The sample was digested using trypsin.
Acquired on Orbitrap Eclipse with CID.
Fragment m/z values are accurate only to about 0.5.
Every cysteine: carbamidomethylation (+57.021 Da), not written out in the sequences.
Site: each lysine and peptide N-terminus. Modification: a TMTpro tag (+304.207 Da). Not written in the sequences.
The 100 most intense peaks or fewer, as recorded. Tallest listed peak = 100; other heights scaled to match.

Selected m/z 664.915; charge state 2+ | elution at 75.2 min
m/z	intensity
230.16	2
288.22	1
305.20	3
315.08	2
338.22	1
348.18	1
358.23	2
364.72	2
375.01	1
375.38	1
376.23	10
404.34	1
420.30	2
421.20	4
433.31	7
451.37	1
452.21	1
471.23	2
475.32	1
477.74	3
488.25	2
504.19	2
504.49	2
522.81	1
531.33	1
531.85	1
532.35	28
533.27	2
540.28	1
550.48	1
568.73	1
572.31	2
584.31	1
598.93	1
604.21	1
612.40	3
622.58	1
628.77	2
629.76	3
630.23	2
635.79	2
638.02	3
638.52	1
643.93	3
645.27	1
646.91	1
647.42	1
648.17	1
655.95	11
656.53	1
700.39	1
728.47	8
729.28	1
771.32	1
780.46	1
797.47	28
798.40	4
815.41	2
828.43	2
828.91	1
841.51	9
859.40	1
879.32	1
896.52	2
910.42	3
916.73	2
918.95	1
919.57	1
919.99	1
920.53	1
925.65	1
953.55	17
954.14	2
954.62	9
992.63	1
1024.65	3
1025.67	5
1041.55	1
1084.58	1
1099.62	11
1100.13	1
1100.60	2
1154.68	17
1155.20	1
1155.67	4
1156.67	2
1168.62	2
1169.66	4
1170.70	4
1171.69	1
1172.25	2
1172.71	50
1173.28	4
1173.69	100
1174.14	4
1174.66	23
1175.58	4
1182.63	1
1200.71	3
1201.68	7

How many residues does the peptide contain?
Residues: 10.

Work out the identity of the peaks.
376.23 b1, 433.31 b2, 471.23 y4-NH3, 532.35 b3, 533.27 b3 13C, 612.40 b4-NH3, 655.95 parent-H2O++, 728.47 b5, 729.28 b5 13C, 797.47 y7, 798.40 y7 13C, 841.51 b6, 896.52 y8, 953.55 y9, 954.62 b7, 1025.67 b8, 1154.68 b9

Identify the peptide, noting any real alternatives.
  AGVPVLLAER (prob. 0.99)